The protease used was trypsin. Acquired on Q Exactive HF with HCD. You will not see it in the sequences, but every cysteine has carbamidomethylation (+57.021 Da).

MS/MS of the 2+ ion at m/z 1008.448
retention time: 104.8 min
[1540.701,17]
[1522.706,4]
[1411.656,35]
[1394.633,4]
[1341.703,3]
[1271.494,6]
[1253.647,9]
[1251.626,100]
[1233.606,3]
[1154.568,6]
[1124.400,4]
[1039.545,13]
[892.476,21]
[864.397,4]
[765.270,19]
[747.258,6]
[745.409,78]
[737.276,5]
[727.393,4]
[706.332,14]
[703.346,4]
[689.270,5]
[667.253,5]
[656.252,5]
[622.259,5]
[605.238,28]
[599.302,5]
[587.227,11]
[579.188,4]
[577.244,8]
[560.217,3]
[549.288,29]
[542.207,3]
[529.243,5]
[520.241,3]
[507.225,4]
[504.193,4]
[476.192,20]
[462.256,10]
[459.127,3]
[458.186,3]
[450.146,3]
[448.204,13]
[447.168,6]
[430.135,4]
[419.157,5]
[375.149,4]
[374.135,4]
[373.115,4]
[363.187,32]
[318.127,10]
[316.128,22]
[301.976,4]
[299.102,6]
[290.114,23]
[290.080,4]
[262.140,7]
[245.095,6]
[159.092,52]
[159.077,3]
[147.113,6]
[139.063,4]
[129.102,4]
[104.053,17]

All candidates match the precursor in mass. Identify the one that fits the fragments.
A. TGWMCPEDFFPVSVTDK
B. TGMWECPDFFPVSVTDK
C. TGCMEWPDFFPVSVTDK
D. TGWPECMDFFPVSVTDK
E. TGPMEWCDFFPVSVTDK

Candidate B: TGMWECPDFFPVSVTDK. In terms of matched b and y ions, the counts are 14 for A, 19 for B, 16 for C, 12 for D and 12 for E.

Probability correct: 99%
Labelled peaks: 104.05 is M immonium, 129.10 is y1-H2O, 147.11 is y1, 159.08 is b2, 159.09 is W immonium, 262.14 is y2, 290.08 is int EC, 290.11 is b3, 316.13 is int WE, 318.13 is int MW, 363.19 is y3, 373.12 is int CPD, 375.15 is int GMW, 447.17 is int MWE, 448.20 is a4, 458.19 is b4-H2O, 462.26 is y4, 476.19 is b4, 504.19 is int GMWE, 507.23 is int PDFF, 549.29 is y5, 577.24 is a5, 587.23 is b5-H2O, 599.30 is int PVSVTD, 605.24 is b5, 703.35 is int PDFFPV, 706.33 is y12(2+), 727.39 is y7-H2O, 737.28 is a6, 745.41 is y7, 747.26 is b6-H2O, 765.27 is b6, 892.48 is y8, 1039.55 is y9, 1154.57 is y10, 1233.61 is y11-H2O, 1251.63 is y11, 1271.49 is b10, 1394.63 is y12-NH3, 1411.66 is y12, 1540.70 is y13